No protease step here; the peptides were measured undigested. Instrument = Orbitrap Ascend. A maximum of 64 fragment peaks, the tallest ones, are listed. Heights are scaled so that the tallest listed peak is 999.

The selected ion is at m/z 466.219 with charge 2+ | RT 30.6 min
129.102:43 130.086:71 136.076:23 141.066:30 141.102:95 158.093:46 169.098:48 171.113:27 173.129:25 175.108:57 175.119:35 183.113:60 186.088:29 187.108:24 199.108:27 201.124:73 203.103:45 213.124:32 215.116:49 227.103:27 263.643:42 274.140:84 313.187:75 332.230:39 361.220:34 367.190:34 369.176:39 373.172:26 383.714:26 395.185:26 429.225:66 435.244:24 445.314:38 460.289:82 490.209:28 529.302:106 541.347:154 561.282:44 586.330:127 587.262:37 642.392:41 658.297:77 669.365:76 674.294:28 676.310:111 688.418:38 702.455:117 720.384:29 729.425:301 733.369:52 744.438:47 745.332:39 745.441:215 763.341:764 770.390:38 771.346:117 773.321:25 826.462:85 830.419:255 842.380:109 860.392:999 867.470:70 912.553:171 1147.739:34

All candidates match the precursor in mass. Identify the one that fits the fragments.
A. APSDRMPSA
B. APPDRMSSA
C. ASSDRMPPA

Answer: A, APSDRMPSA.

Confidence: very high, 99%
Labelled peaks: 274.14 y3, 561.28 y5, 676.31 y6, 763.34 y7, 860.39 y8, 169.10 b2, 658.30 b6, 842.38 b8, 745.33 y7-H2O, 373.17 y7-H2O^2+, 369.18 b7-H2O^2+, 141.10 a2, 490.21 int(SDRM), 587.26 int(PSDRM)